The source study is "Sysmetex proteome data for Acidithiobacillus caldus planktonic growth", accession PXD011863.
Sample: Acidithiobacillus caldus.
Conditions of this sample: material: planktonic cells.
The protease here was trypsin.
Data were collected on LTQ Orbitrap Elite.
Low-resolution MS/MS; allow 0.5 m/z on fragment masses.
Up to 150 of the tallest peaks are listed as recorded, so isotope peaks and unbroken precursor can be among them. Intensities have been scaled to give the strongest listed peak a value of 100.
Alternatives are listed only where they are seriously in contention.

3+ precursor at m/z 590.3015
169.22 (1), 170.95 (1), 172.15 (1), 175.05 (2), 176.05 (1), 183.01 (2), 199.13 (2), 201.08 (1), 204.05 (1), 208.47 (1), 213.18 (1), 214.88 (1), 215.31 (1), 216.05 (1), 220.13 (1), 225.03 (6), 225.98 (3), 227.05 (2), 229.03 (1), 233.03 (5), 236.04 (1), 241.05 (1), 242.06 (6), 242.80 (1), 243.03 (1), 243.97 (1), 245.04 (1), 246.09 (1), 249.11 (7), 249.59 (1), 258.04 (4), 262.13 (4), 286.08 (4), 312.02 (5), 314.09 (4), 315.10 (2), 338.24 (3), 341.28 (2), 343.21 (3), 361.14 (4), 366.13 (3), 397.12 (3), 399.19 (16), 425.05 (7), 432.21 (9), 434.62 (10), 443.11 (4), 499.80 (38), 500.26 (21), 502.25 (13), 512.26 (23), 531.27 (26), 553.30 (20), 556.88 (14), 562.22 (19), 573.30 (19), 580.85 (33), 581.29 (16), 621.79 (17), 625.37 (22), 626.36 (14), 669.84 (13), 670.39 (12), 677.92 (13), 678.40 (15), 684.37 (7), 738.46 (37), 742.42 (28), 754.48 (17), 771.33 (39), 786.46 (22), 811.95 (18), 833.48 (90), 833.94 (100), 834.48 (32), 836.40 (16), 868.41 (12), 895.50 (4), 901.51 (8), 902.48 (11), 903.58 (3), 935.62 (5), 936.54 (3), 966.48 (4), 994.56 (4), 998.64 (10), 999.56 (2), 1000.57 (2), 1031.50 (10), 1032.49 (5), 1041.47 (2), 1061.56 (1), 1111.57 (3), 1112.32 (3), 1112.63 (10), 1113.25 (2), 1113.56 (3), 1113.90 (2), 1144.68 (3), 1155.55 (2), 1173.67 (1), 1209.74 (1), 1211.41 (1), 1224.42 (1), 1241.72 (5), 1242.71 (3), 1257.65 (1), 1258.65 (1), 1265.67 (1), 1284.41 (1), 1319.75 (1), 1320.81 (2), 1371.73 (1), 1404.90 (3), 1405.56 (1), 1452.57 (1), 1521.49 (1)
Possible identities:
1. MT[Dehydrated]AELENPYILLHDK, 0.70
2. MTAE[Dehydrated]LENPYILLHDK, 0.10
3. something else, 0.20
The fragments leave the site open.
Neutral mass: 1767.883 Da
Peak labels (first sequence): y2 262.13 | y3 399.19 | y4 512.26 | y5 625.37 | y6 738.46 | y7 901.51 | y8 998.64 | y8^2 499.80 | y9 1112.63 | y9^2 556.88 | y10 1241.72 | y10^2 621.79 | y11^2 677.92 | y12^2 742.42 | b3 286.08 | b7 771.33 | b8 868.41 | b8^2 434.62 | b9 1031.50 | b10 1144.68 | b11 1257.65 | b13^2 754.48 | b14^2 811.95 | b4-H2O 397.12 | a3 258.04 | y8+i 999.56 | b9+i 1032.49 | y10+i 1242.71